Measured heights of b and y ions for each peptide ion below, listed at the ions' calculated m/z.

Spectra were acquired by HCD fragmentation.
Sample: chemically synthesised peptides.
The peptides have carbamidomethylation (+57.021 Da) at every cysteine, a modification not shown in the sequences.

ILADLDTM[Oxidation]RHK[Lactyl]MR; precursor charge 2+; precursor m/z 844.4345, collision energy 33
#1 298.21 = 1.00 b(3)
#2 175.12 = 0.54 y(1)
#3 1390.66 = 0.45 y(10)
#4 413.24 = 0.25 b(4)
#5 526.32 = 0.14 b(5)
#6 641.35 = 0.12 b(6)
#7 227.18 = 0.08 b(2)
#8 1382.71 = 0.05 b(11)
#9 306.16 = 0.03 y(2)

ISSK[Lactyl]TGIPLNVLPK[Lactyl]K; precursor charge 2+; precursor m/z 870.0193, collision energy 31
#1 444.28 = 1.00 y(3)
#2 980.61 = 0.55 y(8)
#3 557.37 = 0.25 y(4)
#4 201.12 = 0.19 b(2)
#5 1251.77 = 0.18 y(11)
#6 147.11 = 0.14 y(1)
#7 646.34 = 0.11 b(6)
#8 1150.72 = 0.10 y(10)
#9 288.16 = 0.09 b(3)
#10 1093.70 = 0.05 y(9)
#11 347.23 = 0.05 y(2)
#12 759.42 = 0.05 b(7)
#13 542.31 = 0.04 b(10)++
#14 770.48 = 0.04 y(6)
#15 883.56 = 0.03 y(7)
#16 656.43 = 0.03 y(5)
#17 969.56 = 0.02 b(9)
#18 1451.88 = 0.01 y(12)
#19 488.27 = 0.01 b(4)
#20 1625.95 = 0.01 y(14)
#21 485.28 = 0.01 b(9)++
#22 856.48 = 0.01 b(8)

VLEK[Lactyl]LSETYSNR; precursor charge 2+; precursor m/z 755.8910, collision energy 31
#1 856.38 = 1.00 y(7)
#2 969.46 = 0.72 y(8)
#3 213.16 = 0.40 b(2)
#4 640.30 = 0.32 y(5)
#5 1298.62 = 0.28 y(10)
#6 769.35 = 0.23 y(6)
#7 1169.58 = 0.23 y(9)
#8 175.12 = 0.20 y(1)
#9 376.19 = 0.18 y(3)
#10 542.32 = 0.13 b(4)
#11 539.26 = 0.13 y(4)
#12 342.20 = 0.11 b(3)
#13 568.30 = 0.03 b(9)++
#14 289.16 = 0.03 y(2)
#15 655.40 = 0.02 b(5)
#16 1411.71 = 0.02 y(11)
#17 649.81 = 0.02 y(10)++
#18 585.29 = 0.01 y(9)++
#19 742.43 = 0.01 b(6)

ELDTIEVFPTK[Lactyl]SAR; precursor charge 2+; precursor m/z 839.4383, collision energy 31
#1 1106.58 = 1.00 y(9)
#2 878.47 = 0.92 y(7)
#3 175.12 = 0.68 y(1)
#4 731.40 = 0.60 y(6)
#5 977.54 = 0.46 y(8)
#6 459.21 = 0.34 b(4)
#7 243.13 = 0.29 b(2)
#8 1145.57 = 0.25 b(10)
#9 333.19 = 0.17 y(3)
#10 1219.67 = 0.17 y(10)
#11 358.16 = 0.13 b(3)
#12 1435.74 = 0.08 y(12)
#13 533.30 = 0.07 y(4)
#14 701.34 = 0.07 b(6)
#15 572.29 = 0.06 b(5)
#16 610.34 = 0.06 y(10)++
#17 1320.72 = 0.05 y(11)
#18 246.16 = 0.05 y(2)
#19 439.74 = 0.03 y(7)++
#20 489.27 = 0.03 y(8)++
#21 1044.52 = 0.02 b(9)
#22 673.35 = 0.02 b(11)++
#23 947.47 = 0.01 b(8)
#24 800.40 = 0.01 b(7)

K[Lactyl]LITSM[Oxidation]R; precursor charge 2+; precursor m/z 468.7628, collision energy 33
#1 623.32 = 1.00 y(5)
#2 510.23 = 0.58 y(4)
#3 314.21 = 0.38 b(2)
#4 736.40 = 0.29 y(6)
#5 175.12 = 0.17 y(1)
#6 427.29 = 0.15 b(3)
#7 409.19 = 0.11 y(3)
#8 322.15 = 0.01 y(2)

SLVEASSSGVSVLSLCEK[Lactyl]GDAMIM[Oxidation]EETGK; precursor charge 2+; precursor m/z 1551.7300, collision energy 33
#1 305.18 = 1.00 y(3)
#2 710.30 = 0.96 y(6)
#3 954.43 = 0.69 y(8)
#4 300.19 = 0.66 b(3)
#5 147.11 = 0.64 y(1)
#6 201.12 = 0.62 b(2)
#7 1197.51 = 0.61 y(11)
#8 823.39 = 0.60 y(7)
#9 429.23 = 0.52 b(4)

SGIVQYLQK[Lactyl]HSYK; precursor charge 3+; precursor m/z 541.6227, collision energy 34
#1 1138.59 = 1.00 y(8)
#2 975.53 = 0.68 y(7)
#3 258.14 = 0.64 b(3)
#4 734.38 = 0.56 y(5)
#5 862.44 = 0.55 y(6)
#6 534.27 = 0.53 y(4)
#7 569.80 = 0.41 y(8)++
#8 397.21 = 0.39 y(3)
#9 683.36 = 0.35 y(10)++
#10 147.11 = 0.33 y(1)
#11 310.18 = 0.20 y(2)
#12 145.06 = 0.20 b(2)
#13 488.27 = 0.17 y(7)++
#14 633.83 = 0.17 y(9)++
#15 1266.65 = 0.10 y(9)
#16 357.21 = 0.08 b(4)
#17 431.72 = 0.07 y(6)++
#18 768.41 = 0.04 y(12)++
#19 739.90 = 0.04 y(11)++
#20 199.11 = 0.04 y(3)++

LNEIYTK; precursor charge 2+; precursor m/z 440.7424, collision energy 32
#1 767.39 = 1.00 y(6)
#2 411.22 = 0.74 y(3)
#3 653.35 = 0.68 y(5)
#4 248.16 = 0.48 y(2)
#5 228.13 = 0.47 b(2)
#6 147.11 = 0.45 y(1)
#7 357.18 = 0.38 b(3)
#8 524.31 = 0.28 y(4)
#9 327.18 = 0.06 y(5)++
#10 470.26 = 0.02 b(4)
#11 734.37 = 0.02 b(6)
#12 384.20 = 0.01 y(6)++
#13 262.66 = 0.01 y(4)++

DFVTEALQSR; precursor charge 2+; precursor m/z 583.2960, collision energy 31
#1 804.42 = 1.00 y(7)
#2 574.33 = 0.86 y(5)
#3 263.10 = 0.79 b(2)
#4 175.12 = 0.50 y(1)
#5 703.37 = 0.44 y(6)
#6 903.49 = 0.34 y(8)
#7 503.29 = 0.22 y(4)
#8 390.21 = 0.15 y(3)
#9 262.15 = 0.11 y(2)
#10 663.30 = 0.11 b(6)
#11 362.17 = 0.09 b(3)
#12 463.22 = 0.07 b(4)
#13 402.71 = 0.07 y(7)++
#14 776.38 = 0.02 b(7)
#15 287.67 = 0.02 y(5)++

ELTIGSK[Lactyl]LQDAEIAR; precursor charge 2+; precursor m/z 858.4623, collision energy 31
#1 1259.66 = 1.00 y(11)
#2 915.49 = 0.48 y(8)
#3 802.41 = 0.37 y(7)
#4 344.18 = 0.33 b(3)
#5 1202.64 = 0.25 y(10)
#6 1115.61 = 0.24 y(9)
#7 674.35 = 0.22 y(6)
#8 243.13 = 0.20 b(2)
#9 559.32 = 0.20 y(5)
#10 1372.74 = 0.16 y(12)
#11 246.16 = 0.14 y(2)
#12 359.24 = 0.12 y(3)
#13 175.12 = 0.09 y(1)
#14 1473.79 = 0.07 y(13)
#15 686.88 = 0.07 y(12)++
#16 488.28 = 0.06 y(4)
#17 558.31 = 0.02 y(9)++
#18 514.29 = 0.02 b(5)
#19 457.27 = 0.01 b(4)
#20 630.33 = 0.01 y(11)++
#21 801.44 = 0.01 b(7)
#22 601.32 = 0.01 b(6)
#23 601.82 = 0.01 y(10)++
#24 914.52 = 0.01 b(8)
#25 1586.87 = 0.01 y(14)
#26 737.40 = 0.01 y(13)++
#27 579.31 = 0.01 b(10)++
#28 1228.64 = 0.01 b(11)
#29 1042.58 = 0.01 b(9)

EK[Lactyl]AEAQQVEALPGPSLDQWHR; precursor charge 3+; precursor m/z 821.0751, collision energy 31
#1 1192.59 = 1.00 y(10)
#2 596.80 = 0.63 y(10)++
#3 478.74 = 0.27 b(8)++
#4 429.20 = 0.25 b(7)++
#5 519.76 = 0.20 y(8)++
#6 857.40 = 0.18 b(7)
#7 1038.51 = 0.15 y(8)
#8 626.32 = 0.15 y(4)
#9 330.17 = 0.14 b(2)
#10 1095.53 = 0.14 y(9)
#11 175.12 = 0.13 y(1)
#12 548.27 = 0.11 y(9)++
#13 365.17 = 0.11 b(6)++
#14 543.26 = 0.11 b(9)++
#15 729.34 = 0.11 b(6)
#16 653.34 = 0.09 y(11)++
#17 741.34 = 0.08 y(5)
#18 401.20 = 0.06 b(3)
#19 1156.55 = 0.06 b(10)
#20 601.28 = 0.06 b(5)
#21 530.25 = 0.06 b(4)
#22 498.26 = 0.06 y(3)
#23 1305.67 = 0.05 y(11)
#24 956.47 = 0.05 b(8)
#25 854.43 = 0.05 y(6)
#26 1376.71 = 0.04 y(12)
#27 1066.53 = 0.04 y(19)++
#28 941.46 = 0.04 y(7)
#29 471.23 = 0.03 y(7)++
#30 1505.75 = 0.02 y(13)
#31 966.49 = 0.02 y(17)++
#32 371.17 = 0.02 y(5)++
#33 804.40 = 0.02 b(15)++
#34 1085.51 = 0.02 b(9)
#35 1269.63 = 0.02 b(11)
#36 578.78 = 0.02 b(10)++
#37 753.38 = 0.01 y(13)++
#38 866.94 = 0.01 y(15)++
#39 1604.82 = 0.01 y(14)
#40 930.97 = 0.01 y(16)++
#41 1031.01 = 0.01 y(18)++
#42 427.72 = 0.01 y(6)++
#43 635.32 = 0.01 b(11)++
#44 1423.71 = 0.01 b(13)

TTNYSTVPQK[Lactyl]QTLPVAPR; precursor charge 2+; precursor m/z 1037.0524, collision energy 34
#1 1306.75 = 1.00 y(11)
#2 175.12 = 0.32 y(1)
#3 539.33 = 0.17 y(5)
#4 1593.90 = 0.08 y(14)
#5 480.21 = 0.07 b(4)
#6 272.17 = 0.06 y(2)
#7 1506.86 = 0.05 y(13)
#8 1405.82 = 0.05 y(12)
#9 1081.64 = 0.04 y(9)
#10 753.46 = 0.04 y(7)
#11 881.52 = 0.04 y(8)
#12 653.88 = 0.04 y(11)++
#13 343.21 = 0.03 y(3)
#14 317.15 = 0.03 b(3)
#15 203.10 = 0.03 b(2)
#16 668.29 = 0.02 b(6)

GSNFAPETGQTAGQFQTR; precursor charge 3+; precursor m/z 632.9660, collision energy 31
#1 736.37 = 1.00 y(6)
#2 710.84 = 0.57 y(13)++
#3 908.46 = 0.55 y(8)
#4 175.12 = 0.46 y(1)
#5 276.15 = 0.43 y(4)++
#6 807.41 = 0.42 y(7)
#7 404.23 = 0.37 y(3)
#8 551.29 = 0.35 y(4)
#9 259.10 = 0.30 b(3)
#10 477.21 = 0.24 b(5)
#11 1194.59 = 0.22 y(11)
#12 679.35 = 0.21 y(5)
#13 406.17 = 0.20 b(4)
#14 746.36 = 0.14 y(14)++
#15 1093.54 = 0.12 y(10)
#16 145.06 = 0.10 b(2)
#17 662.32 = 0.07 y(12)++
#18 1323.63 = 0.04 y(12)
#19 1036.52 = 0.04 y(9)
#20 547.27 = 0.03 y(10)++
#21 861.37 = 0.03 b(9)
#22 1090.48 = 0.02 b(11)
#23 454.73 = 0.02 y(8)++
#24 1420.68 = 0.01 y(13)
#25 989.43 = 0.01 b(10)
#26 1346.60 = 0.01 b(14)

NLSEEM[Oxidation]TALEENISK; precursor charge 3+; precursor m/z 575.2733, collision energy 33
#1 147.11 = 1.00 y(1)
#2 315.17 = 0.80 b(3)
#3 228.13 = 0.51 b(2)
#4 461.27 = 0.37 y(4)
#5 347.23 = 0.24 y(3)
#6 234.14 = 0.22 y(2)